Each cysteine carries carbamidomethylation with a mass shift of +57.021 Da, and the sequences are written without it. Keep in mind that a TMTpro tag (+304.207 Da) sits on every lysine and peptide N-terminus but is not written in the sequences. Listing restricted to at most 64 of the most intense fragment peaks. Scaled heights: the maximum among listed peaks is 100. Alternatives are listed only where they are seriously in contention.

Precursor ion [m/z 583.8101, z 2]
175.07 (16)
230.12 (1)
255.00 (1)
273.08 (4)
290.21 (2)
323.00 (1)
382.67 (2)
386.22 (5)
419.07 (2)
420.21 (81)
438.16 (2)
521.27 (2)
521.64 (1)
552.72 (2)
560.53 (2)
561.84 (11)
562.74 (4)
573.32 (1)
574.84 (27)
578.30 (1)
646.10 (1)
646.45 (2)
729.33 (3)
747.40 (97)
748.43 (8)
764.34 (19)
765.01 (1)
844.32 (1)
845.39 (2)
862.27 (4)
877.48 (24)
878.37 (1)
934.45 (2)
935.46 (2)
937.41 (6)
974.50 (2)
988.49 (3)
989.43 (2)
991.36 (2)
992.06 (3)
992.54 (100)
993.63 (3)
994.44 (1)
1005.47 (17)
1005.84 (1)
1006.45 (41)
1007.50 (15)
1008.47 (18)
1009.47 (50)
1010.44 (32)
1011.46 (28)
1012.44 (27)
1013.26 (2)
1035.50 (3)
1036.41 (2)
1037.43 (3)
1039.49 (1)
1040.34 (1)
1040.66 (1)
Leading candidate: DTGWLDR
Est. probability: 0.99
Formula: C45[13C]7H80N12[15N]2O16
Precursor error: +0.4 ppm
Protein: Glycerophosphoryl diester phosphodiesterase (KY5_1899, A0A291Q610)
Precursor neutral mass: 1165.606 Da
Order not shown by the fragments: G3-W4
Interpreted peaks:
m/z 175.07: y1
m/z 273.08: y2-NH3
m/z 386.22: y3-NH3
m/z 420.21: b1
m/z 521.27: b2
m/z 574.84: precursor-H2O^2
m/z 729.33: y6-H2O
m/z 747.40: y6
m/z 748.43: y6 isotope
m/z 764.34: b4
m/z 877.48: b5
m/z 878.37: b5 isotope
m/z 992.54: b6
m/z 993.63: b6 isotope

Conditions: Origin (species): Streptomyces formicae. The peptides result from digestion with trypsin. Spectra were acquired by CID fragmentation; the instrument was Orbitrap Eclipse. Fragment m/z values are accurate only to about 0.5.